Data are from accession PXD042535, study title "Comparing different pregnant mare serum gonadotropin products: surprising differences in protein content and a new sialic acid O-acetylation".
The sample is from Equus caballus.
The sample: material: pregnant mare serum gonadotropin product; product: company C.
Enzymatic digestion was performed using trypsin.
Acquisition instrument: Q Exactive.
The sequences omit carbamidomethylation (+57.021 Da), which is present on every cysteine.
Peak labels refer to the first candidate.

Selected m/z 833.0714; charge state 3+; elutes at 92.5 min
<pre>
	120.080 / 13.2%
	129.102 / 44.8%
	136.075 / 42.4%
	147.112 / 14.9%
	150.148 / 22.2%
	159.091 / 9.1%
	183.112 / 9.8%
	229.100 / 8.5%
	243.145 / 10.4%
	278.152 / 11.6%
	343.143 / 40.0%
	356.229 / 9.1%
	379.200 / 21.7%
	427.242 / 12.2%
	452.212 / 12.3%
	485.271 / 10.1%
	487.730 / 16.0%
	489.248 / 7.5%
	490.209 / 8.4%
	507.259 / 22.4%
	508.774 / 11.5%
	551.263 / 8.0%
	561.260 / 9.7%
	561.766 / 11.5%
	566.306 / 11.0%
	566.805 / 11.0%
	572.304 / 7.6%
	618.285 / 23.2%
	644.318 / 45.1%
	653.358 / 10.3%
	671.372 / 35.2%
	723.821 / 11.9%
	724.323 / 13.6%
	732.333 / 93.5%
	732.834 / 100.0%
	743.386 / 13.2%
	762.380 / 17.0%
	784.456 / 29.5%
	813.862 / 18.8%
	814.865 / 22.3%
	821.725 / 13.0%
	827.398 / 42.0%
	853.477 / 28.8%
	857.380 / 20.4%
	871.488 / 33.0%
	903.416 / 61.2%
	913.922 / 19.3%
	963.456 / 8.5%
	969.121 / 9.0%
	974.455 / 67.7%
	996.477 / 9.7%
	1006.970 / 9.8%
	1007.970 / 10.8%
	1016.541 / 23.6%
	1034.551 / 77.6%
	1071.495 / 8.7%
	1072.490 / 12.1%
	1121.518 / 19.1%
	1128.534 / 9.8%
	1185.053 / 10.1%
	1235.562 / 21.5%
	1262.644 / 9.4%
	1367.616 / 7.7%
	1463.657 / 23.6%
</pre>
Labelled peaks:
147.112  y1 +K
278.152  y2 +M
379.200  y3 +T
507.259  y4 +Q
644.318  y5 +H
743.386  y6 +V
903.416  y7 +C
452.212  y7^2+
974.455  y8 +A
487.730  y8^2+
1121.518  y9 +F
561.260  y9^2+
1235.562  y10 +N
618.285  y10^2+
1463.657  y12 +PM
732.333  y12^2+
813.862  y13^2+ +Y
857.380  y14^2+ +S
913.922  y15^2+ +L
963.456  y16^2+ +V
1006.970  y17^2+ +S
1071.495  y18^2+ +E
1185.053  y20^2+ +NL
243.145  b2 +KN
356.229  b3 +L
485.271  b4 +E
572.304  b5 +S
671.372  b6 +V
784.456  b7 +L
871.488  b8 +S
1034.551  b9 +Y
566.306  b10^2+ +P
1262.644  b11 +M
762.380  b13^2+ +NF
129.102  y1-18
489.248  y4-18
723.821  y12-17^2+
653.358  b6-18
853.477  b8-18
427.242  b8-18^2+
1016.541  b9-18
508.774  b9-18^2+
827.398  p-17^3+
229.100  PM internal
343.143  PMN internal
490.209  PMNF internal
120.080  immonium F
136.075  immonium Y
561.766  y9^2+ 13C
566.805  b10^2+ 13C
724.323  y12-17^2+ 13C
732.834  y12^2+ 13C
Ranking:
1) KNLESVLSYPMNFACVHQTMK | high
Formula: C109H173N29O32S3 | Mass error: -1.6 ppm | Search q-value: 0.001 | From protein: Serpin family G member 1 (SERPING1, F7CZW9) | Protein positions: 259-279 | Measured neutral mass: 2496.192 Da